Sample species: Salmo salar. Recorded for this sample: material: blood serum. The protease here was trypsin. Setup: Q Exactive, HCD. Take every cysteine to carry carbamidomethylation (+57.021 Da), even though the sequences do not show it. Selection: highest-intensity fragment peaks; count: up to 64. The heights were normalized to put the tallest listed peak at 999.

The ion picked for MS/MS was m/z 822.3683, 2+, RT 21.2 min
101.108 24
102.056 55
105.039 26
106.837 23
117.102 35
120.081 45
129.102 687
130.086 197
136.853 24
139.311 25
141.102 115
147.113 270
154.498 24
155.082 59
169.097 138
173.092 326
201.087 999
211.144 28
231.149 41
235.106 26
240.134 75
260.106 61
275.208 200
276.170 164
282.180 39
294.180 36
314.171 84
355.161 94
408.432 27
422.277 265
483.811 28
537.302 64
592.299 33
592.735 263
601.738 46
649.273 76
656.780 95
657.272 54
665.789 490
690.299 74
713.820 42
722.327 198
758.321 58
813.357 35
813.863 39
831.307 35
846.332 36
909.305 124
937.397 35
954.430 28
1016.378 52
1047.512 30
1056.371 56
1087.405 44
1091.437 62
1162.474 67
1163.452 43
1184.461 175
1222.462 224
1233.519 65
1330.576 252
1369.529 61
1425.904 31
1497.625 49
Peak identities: 147.113 [y(1) +K], 275.208 [y(2) +K], 422.277 [y(3) +F], 537.302 [y(4) +D], 954.430 [y(7) +QCE], 1091.437 [y(8) +D[+21.9819]], 1162.474 [y(9) +A], 1233.519 [y(10) +A], 1330.576 [y(11) +P], 665.789 [y(11)^2], 722.327 [y(12)^2 +L], 201.087 [b(2) +AE], 314.171 [b(3) +L], 690.299 [b(7)], 1222.462 [b(11)], 1369.529 [b(12) +F], 1497.625 [b(13) +K], 129.102 [y(1)-H2O], 130.086 [y(1)-NH3], 937.397 [y(7)-NH3], 656.780 [y(11)-H2O^2], 657.272 [y(11)-NH3^2], 713.820 [y(12)-NH3^2], 173.092 [a(2)], 813.357 [p-H2O^2], 813.863 [p-NH3^2], 141.102 [int(PA-CO)], 169.097 [int(PA)], 211.144 [int(LP)], 240.134 [int(PAA)], 276.170 [int(FK)], 282.180 [int(LPA)], 101.108 [imm K], 102.056 [imm E], 120.081 [imm F]
Candidate peptides: {"AELPAADQCEDFKK with a sodium ion in place of a proton (+21.982 Da); the site is not settled": "good"}
Precursor neutral mass: 1642.722 Da